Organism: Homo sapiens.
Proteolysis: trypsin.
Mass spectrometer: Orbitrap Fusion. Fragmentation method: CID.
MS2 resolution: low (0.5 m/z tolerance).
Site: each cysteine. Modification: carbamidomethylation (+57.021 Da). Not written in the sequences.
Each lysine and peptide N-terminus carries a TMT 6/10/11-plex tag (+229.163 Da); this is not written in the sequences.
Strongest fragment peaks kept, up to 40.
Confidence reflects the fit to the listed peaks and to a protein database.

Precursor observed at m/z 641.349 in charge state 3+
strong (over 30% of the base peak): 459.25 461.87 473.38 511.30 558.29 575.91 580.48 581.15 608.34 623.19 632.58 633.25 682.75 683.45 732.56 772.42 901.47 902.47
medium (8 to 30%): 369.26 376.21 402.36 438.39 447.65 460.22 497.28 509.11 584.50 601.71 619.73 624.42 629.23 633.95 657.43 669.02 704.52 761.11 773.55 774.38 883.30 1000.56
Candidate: AHAVEGQVEDVVGNLR [99%]
PTMs: only the fixed ones; Explained intensity: 66%; Backbone bonds with an ion: 10 of 15; Source protein: Laminin subunit beta-3 (LAMB3, Q13751); Position in protein: 973-988; Taxon: Homo sapiens; Order taken from the database: A1-H2, A3-V4, G6-Q7, N14-R16
Annotated peaks: 369.26 b5^2+ | 402.36 y3 | 438.39 b2 | 459.25 y4 | 460.22 y4 isotope | 461.87 b7^2+ | 511.30 b8^2+ | 558.29 y5 | 575.91 b9^2+ | 584.50 y11-H2O^2+ | 608.34 b4 | 633.25 b10^2+ | 657.43 y6 | 682.75 b11^2+ | 732.56 b12^2+ | 761.11 b13^2+ | 772.42 y7 | 773.55 y7 isotope | 901.47 y8 | 902.47 y8 isotope | 1000.56 y9